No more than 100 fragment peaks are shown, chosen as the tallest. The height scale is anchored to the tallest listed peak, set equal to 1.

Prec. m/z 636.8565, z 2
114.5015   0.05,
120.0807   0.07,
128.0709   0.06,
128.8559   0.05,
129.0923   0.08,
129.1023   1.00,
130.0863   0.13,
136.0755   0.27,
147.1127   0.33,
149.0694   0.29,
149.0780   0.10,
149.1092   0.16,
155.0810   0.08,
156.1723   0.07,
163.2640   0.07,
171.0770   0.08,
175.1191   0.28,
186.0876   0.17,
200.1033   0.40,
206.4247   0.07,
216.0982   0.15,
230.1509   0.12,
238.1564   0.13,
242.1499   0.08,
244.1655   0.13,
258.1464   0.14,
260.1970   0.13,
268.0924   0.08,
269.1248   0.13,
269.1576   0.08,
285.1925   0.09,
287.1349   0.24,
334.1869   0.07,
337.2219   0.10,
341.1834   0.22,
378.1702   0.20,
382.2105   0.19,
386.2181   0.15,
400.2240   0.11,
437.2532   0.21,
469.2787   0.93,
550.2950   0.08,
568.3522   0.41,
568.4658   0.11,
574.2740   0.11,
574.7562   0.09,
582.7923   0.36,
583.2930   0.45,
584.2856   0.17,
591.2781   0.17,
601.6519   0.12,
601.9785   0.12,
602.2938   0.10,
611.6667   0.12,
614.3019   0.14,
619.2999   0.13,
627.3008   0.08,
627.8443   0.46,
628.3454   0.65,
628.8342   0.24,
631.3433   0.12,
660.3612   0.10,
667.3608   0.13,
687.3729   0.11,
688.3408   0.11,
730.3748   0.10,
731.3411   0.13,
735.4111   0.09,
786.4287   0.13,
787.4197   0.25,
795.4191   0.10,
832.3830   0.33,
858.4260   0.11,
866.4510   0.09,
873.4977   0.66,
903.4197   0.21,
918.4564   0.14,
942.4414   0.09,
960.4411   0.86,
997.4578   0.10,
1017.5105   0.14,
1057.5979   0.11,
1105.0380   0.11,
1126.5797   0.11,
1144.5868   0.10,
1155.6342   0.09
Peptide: QSALPAHVPPQK
Estimated confidence: firm, 99%
Modified residues: none
Molecular formula: C57H93N17O16
Intensity explained: 41%
Bond coverage: 6 of 11
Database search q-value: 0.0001
From protein: Prosaposin (Psap, Q61207)
Location: 426-437
Order not fixed by the main ion series: Q1-S2, P5-H7, P9-Q11
Interpreted peaks:
147.1127: y(1)
469.2787: y(4)
568.3522: y(5)
873.4977: y(8)
437.2532: y(8)²⁺
1057.5979: y(10)
216.0982: b(2)
287.1349: b(3)
400.2240: b(4)
1126.5797: b(11)
129.1023: y(1)-H2O
130.0863: y(1)-NH3
258.1464: y(2)-NH3
269.1248: b(3)-H2O
382.2105: b(4)-H2O
550.2950: b(6)-H2O
687.3729: b(7)-H2O
688.3408: b(7)-NH3
786.4287: b(8)-H2O
787.4197: b(8)-NH3
627.8443: parent-H2O²⁺
628.3454: parent-NH3²⁺
334.1869: int HVP

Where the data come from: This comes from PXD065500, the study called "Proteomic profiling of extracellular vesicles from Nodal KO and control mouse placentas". The biological material was derived from Mus musculus. Conditions of this sample: material: placental extracellular vesicles; time: embryonic day 10.5; extract: size exclusion chromatography EVs, gel band. The protease here was trypsin. The data come from Orbitrap Fusion.